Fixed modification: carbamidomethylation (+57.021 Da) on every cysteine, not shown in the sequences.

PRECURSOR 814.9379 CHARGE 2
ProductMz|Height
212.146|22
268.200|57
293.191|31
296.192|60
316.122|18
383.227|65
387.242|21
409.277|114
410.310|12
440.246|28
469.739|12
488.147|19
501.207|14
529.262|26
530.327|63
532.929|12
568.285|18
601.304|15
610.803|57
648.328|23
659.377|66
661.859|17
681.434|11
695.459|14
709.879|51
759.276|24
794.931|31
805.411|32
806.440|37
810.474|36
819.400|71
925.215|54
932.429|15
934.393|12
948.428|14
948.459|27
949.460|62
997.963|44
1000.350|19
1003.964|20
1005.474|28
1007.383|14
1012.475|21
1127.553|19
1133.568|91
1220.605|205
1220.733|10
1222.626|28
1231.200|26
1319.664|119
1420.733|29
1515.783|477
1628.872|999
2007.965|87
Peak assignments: 383.227 (PVVS internal); 409.277 (b4); 530.327 (y4); 610.803 (y10^2); 659.377 (y5); 681.434 (b7); 709.879 (y12^2); 810.474 (b8); 819.400 (y6); 948.459 (y7); 1133.568 (y9); 1220.605 (y10); 1319.664 (y11); 1515.783 (y13); 1628.872 (prec)
Match: IPVVSGKECEEIIR, very high
Modifications: only the fixed ones; Bonds covered: 9 of 13; Observed mass: 1627.861 Da; Specificity: one end was not made by the enzyme; Stretches of unproven order: G6-K7, E11-R14

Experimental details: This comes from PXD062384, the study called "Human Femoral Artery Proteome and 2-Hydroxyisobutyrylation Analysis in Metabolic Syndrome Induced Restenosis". Taxonomy: Homo sapiens. The study examines how metabolic syndrome relates to restenosis after stenting in peripheral arterial disease, profiling the proteome and lysine 2-hydroxyisobutyrylation (Khib) in human femoral artery tissue. Whole-proteome and Khib-modified peptide analyses were performed on restenotic vessels from patients with and without metabolic syndrome. Digestion protease: trypsin. Analysis was carried out on timsTOF Pro. Where isotope peaks gave a fragment's charge, it was converted to its singly charged m/z.